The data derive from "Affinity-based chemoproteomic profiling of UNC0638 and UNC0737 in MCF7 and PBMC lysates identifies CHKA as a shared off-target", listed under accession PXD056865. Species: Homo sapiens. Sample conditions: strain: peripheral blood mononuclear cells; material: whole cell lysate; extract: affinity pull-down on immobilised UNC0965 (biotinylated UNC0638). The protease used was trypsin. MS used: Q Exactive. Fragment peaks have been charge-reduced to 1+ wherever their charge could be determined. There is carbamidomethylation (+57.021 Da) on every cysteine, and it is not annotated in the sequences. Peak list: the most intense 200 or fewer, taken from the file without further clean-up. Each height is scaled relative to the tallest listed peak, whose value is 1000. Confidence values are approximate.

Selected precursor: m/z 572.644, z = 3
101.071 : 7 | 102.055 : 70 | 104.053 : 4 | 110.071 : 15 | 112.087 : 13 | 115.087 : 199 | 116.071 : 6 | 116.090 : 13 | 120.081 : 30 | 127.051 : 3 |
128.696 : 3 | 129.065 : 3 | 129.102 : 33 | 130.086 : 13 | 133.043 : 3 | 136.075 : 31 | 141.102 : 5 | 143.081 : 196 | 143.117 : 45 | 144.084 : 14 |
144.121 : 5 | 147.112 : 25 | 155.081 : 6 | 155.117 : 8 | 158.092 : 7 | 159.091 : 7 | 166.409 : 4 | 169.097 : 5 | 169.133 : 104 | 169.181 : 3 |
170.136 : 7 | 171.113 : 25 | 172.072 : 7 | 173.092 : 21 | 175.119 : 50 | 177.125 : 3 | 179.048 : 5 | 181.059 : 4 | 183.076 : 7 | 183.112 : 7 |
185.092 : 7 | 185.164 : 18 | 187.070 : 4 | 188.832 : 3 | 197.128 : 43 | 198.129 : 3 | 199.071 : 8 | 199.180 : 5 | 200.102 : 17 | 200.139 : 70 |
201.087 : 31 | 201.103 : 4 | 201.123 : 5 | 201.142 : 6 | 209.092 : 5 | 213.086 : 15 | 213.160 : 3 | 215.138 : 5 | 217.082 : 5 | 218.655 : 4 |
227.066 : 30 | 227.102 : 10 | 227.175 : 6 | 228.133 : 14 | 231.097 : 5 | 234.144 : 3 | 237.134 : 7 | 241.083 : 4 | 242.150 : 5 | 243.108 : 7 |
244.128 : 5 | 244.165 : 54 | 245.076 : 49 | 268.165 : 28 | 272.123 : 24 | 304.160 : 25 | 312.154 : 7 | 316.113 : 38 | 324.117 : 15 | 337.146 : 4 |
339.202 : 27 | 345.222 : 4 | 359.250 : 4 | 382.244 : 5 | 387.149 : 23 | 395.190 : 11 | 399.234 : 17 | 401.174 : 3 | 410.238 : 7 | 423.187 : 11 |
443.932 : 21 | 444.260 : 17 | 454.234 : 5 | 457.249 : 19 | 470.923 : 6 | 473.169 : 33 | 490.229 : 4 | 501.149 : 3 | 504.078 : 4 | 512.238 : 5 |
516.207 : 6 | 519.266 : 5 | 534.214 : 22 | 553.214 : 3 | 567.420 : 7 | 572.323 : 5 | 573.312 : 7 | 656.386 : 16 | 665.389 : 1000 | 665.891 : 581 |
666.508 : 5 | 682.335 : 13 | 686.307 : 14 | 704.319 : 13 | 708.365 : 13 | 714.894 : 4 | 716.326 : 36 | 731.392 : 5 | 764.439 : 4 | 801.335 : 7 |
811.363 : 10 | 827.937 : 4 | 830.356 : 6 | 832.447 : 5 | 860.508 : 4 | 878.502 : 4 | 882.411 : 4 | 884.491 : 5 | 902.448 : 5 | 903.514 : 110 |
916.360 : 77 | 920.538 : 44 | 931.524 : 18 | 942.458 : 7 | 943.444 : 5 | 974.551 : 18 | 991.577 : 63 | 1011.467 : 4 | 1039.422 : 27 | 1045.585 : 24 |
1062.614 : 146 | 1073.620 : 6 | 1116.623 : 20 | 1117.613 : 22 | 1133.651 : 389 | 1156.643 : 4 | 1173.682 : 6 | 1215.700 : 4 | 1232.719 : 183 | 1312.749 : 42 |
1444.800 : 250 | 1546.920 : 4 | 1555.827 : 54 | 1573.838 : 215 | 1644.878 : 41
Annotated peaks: 665.389 y14^2, 665.891 y14^2 13C, 1133.651 y12, 1444.800 y15, 1573.838 y16, 115.087 a2, 143.081 b2, 1232.719 y13, 1062.614 y11, 903.514 y9-NH3, 169.133 int(PV-CO), 102.055 imm(E), 991.577 y10, 1555.827 y16-H2O, 175.119 y1, 245.076 int(ED), 143.117 int(VA-CO), 920.538 y9, 197.128 int(PV), 1312.749 y14-NH3, 1644.878 y17, 316.113 int(AED), 201.087 int(AE), 227.066 int(ED-H2O), 268.165 int(PVA), 339.202 int(PVAA), 171.113 int(VA), 1045.585 y11-NH3, 272.123 b3, 387.149 b4, 173.092 int(AE-CO), 1116.623 y12-NH3, 457.249 y5, 974.551 y10-NH3, 213.086 int(DP), 144.084 b2 13C, 116.090 a2 13C, 112.087 imm(R-NH3), 183.076 int(AE-H2O), 185.092 int(DP-CO), 158.092 y1-NH3, 410.238 int(PVAAA), 312.154 int(DPV), 101.071 int(AG-CO), 170.136 int(PV-CO) 13C, 217.082 int(ED-CO), 141.102 int(AP-CO), 244.128 a3, 169.097 int(AP), 242.150 int(VAA), 144.121 int(VA-CO) 13C, 1215.700 y13-NH3, 129.065 int(AG)
Peptide call: AAEDPVAAAPRPLPAGGR (0.99)
PTMs: none; Molecular formula: C74H122N24O23; Theoretical neutral mass: 1714.9115 Da; Bond coverage: 11 of 17; Protein: Alpha-L-iduronidase (IDUA, P35475); Organism: Homo sapiens; Precursor neutral mass: 1714.910 Da